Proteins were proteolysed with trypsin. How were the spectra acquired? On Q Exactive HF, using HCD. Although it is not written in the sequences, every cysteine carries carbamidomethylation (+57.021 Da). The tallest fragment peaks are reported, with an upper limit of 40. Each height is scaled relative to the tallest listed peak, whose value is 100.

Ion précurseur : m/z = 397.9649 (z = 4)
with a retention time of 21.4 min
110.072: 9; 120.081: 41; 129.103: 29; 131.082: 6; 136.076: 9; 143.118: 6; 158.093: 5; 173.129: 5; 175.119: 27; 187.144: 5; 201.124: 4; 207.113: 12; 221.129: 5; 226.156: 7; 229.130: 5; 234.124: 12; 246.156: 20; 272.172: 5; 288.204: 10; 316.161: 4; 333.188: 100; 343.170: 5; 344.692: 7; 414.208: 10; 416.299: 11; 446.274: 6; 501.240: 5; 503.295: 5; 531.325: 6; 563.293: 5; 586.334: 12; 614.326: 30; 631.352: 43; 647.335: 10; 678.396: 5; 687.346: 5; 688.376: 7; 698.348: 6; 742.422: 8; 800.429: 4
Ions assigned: 158.093 = y(1)-NH3, 173.129 = SL-CO internal, 175.119 = y(1), 201.124 = SL internal, 229.130 = y(2)-NH3, 246.156 = y(2), 316.161 = y(3)-NH3, 333.188 = y(3), 343.170 = RAD internal, 414.208 = b(4), 446.274 = y(4), 501.240 = b(5), 503.295 = y(5), 586.334 = a(6), 614.326 = b(6), 742.422 = b(7)
Peptide call: ARADSLKAGSEGLSAR
Confidence in the match: confident, 99%
Calculated monoisotopic mass: 1587.8329 Da; Precursor mass error: -1.5 ppm; Share of listed intensity explained: 49%; Bonds covered: 9 of 15; Precursor neutral mass: 1587.830 Da